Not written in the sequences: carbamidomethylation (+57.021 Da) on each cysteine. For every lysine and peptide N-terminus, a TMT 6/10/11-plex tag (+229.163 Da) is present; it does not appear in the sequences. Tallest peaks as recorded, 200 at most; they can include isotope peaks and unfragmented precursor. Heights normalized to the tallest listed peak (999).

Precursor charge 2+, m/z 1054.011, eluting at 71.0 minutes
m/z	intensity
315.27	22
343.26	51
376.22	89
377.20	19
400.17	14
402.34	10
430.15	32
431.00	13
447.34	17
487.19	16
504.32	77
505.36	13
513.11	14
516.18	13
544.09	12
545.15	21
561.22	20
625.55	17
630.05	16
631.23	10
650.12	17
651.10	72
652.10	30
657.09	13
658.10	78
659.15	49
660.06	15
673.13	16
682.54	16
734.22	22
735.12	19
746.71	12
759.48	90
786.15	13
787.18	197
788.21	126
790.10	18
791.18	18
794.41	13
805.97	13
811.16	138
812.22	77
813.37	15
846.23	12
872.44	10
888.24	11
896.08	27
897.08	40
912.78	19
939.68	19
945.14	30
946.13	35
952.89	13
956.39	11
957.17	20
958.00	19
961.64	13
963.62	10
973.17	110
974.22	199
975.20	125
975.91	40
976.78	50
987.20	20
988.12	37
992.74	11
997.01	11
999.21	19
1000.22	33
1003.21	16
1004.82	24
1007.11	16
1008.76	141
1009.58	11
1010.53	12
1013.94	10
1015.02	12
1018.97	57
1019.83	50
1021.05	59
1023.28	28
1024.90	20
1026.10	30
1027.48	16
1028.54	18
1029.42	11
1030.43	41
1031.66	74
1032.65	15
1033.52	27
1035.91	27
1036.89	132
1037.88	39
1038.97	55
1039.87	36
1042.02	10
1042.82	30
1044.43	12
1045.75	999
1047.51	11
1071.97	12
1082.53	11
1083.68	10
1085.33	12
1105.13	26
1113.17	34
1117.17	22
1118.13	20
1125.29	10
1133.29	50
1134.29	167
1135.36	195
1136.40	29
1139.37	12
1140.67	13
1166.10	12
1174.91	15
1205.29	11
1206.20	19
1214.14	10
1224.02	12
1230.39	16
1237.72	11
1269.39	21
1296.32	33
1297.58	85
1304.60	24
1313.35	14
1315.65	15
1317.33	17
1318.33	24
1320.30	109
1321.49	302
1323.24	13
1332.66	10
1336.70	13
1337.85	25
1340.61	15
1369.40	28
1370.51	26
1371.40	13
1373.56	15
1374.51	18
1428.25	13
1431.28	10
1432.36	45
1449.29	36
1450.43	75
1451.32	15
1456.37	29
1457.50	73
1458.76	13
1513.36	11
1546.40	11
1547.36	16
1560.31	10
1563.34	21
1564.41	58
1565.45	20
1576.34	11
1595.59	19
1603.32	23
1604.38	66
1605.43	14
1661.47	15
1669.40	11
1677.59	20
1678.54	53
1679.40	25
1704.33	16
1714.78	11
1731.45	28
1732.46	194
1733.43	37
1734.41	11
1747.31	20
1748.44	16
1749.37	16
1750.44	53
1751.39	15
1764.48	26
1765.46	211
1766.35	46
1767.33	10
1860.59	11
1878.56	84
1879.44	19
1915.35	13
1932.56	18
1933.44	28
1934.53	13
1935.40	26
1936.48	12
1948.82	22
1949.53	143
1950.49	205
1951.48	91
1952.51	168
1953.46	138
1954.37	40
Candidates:
1. LSNNEWCYCFQK | 0.99
Intensity explained: 33%
Backbone bonds with an ion: 10 of 11
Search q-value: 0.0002
Protein match: Testican-1 (Spock1, Q62288)
Location: 299-310
Organism: Mus musculus
Precursor neutral mass: 2106.007 Da
Order taken from the database: none
Matched peaks:
mz,ion
376.22,y1
377.20,y1 13C
430.15,b2
651.10,y3
652.10,y3 13C
658.10,b4
787.18,b5
788.21,b5 13C
811.16,y4
812.22,y4 13C
973.17,b6
974.22,y5
975.20,y5 13C
1045.75,p-17(2+)
1117.17,y6-17
1133.29,b7
1134.29,y6
1296.32,b8
1320.30,y7
1432.36,y8-17
1456.37,b9
1603.32,b10
1731.45,b11
1764.48,y11

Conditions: Sample source (organism): Mus musculus. Cleavage enzyme: trypsin. Fragmentation type: CID. MS2 resolution: low (0.5 m/z tolerance).